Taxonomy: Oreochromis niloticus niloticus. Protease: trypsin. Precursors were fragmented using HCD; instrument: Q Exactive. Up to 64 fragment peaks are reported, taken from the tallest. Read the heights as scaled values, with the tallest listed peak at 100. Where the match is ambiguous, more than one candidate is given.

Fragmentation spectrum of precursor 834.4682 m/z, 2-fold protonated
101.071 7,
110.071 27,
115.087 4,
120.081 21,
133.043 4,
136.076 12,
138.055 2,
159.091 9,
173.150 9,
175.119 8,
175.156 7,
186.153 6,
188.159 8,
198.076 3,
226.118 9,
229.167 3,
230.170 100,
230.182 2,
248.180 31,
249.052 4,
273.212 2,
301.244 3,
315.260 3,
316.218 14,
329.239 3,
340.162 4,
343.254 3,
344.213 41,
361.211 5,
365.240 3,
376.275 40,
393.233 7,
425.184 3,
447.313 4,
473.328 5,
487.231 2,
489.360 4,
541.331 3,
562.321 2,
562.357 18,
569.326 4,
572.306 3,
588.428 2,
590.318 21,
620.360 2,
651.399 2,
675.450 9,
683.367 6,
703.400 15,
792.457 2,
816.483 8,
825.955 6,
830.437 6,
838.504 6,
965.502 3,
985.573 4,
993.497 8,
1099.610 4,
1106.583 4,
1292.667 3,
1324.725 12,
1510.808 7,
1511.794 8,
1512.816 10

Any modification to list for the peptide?
Yes: a TMT 6/10/11-plex tag on the N-terminus and a TMT 6/10/11-plex tag on K9.

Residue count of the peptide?
Residue count: 9.

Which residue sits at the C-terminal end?
Lysine, i.e. K.

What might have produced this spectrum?
[+229.1629]-NPQNFYLWK[+229.1629]
How sure: almost certain, 99%

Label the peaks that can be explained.
immonium Q 101.071; immonium F 120.081; immonium Y 136.076; immonium W 159.091; whole tag 230.170; a1 316.218; PQN internal 340.162; b1 344.213; y1 376.275; NFY internal 425.184; PQNF internal 487.231; a3 541.331; y2 562.357; b3 569.326; b4 683.367; prec-NH3(2+) 825.955; b5 830.437; y4 838.504; a6 965.502; y5 985.573; b6 993.497; y6 1099.610; b7 1106.583; b8 1292.667; y8 1324.725

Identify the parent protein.
Amyloid beta A4 precursor protein-binding family B member 1-interacting protein (APBB1IP, I3JGU0), residues 264 to 272.

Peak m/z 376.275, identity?
Peak m/z 376.275 -> y1: the last residue (K), charge 1+.